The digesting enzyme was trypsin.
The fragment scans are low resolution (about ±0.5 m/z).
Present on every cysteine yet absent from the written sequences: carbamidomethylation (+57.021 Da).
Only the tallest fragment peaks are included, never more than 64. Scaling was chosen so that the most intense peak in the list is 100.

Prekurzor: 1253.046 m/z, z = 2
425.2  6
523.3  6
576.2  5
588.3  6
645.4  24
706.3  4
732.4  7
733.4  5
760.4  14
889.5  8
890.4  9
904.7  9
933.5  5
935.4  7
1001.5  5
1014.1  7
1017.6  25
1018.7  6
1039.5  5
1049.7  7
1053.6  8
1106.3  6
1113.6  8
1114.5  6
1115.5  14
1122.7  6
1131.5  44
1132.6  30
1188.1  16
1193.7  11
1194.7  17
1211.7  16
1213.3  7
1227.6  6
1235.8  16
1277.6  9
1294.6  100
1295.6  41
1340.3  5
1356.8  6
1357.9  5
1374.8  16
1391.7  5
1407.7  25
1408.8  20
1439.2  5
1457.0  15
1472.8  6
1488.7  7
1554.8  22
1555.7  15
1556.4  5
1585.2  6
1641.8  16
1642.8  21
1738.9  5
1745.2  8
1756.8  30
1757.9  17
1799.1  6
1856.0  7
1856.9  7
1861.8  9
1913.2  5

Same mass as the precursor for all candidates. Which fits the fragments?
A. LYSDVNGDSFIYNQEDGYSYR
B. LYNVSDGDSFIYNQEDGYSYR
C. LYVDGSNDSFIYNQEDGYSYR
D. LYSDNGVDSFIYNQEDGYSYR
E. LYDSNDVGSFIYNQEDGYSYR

Result: D, LYSDNGVDSFIYNQEDGYSYR. The b and y ions that match come to 17 for A, 16 for B, 17 for C, 19 for D and 17 for E.

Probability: 99%
Peak identities: 588.3 y4, 645.4 y5, 732.4 b7-NH3, 760.4 y6, 889.5 y7, 933.5 b9-H2O, 1014.1 y17(2+), 1017.6 y8, 1018.7 y8 isotope, 1113.6 y9-H2O, 1131.5 y9, 1132.6 y9 isotope, 1193.7 b11-H2O, 1194.7 b11-NH3, 1211.7 b11, 1277.6 y10-NH3, 1294.6 y10, 1295.6 y10 isotope, 1356.8 b12-H2O, 1357.9 b12-H2O isotope, 1374.8 b12, 1407.7 y11, 1408.8 y11 isotope, 1488.7 b13, 1554.8 y12, 1555.7 y12 isotope, 1641.8 y13, 1738.9 y14-H2O, 1756.8 y14, 1757.9 y14 isotope, 1856.0 y15, 1856.9 y15 isotope